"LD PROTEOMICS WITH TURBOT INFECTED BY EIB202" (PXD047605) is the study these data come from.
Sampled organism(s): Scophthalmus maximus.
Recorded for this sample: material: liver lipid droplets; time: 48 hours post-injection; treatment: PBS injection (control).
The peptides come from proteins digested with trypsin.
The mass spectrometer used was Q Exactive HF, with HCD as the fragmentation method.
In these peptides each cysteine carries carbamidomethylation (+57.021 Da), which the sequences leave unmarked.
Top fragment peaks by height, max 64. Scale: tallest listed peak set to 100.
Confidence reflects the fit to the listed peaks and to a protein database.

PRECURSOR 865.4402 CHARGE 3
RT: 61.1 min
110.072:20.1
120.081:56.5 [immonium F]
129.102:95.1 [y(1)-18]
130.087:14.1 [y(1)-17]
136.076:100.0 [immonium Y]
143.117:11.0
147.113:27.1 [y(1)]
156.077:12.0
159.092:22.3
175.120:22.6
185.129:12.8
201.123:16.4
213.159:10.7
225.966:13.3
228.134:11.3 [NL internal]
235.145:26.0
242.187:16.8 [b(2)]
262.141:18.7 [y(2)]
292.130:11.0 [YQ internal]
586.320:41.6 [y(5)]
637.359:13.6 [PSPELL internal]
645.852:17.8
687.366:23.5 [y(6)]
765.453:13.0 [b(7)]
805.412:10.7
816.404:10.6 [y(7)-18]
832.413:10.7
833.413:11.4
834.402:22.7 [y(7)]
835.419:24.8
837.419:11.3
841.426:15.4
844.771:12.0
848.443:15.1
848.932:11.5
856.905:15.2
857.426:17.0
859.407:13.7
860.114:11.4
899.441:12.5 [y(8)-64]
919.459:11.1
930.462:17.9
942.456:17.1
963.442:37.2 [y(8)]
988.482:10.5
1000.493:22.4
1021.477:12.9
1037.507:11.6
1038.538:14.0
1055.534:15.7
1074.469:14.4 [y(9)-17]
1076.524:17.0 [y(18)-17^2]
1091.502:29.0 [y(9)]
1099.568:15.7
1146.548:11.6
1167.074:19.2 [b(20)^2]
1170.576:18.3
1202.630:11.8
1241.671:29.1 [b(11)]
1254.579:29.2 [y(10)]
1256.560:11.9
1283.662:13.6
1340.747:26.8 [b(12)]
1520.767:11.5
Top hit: LKPSPELLFTDVYQEM[+15.9949]TPNLDK (prob. 0.99)
Mods: oxidation on M16 | Molecular formula: C117H184N26O38S | Calculated monoisotopic mass: 2593.2986 Da | Explained intensity: 54% | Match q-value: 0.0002 | Order not shown by the fragments: L1-K2, P3-L7, L8-D11, P18-L20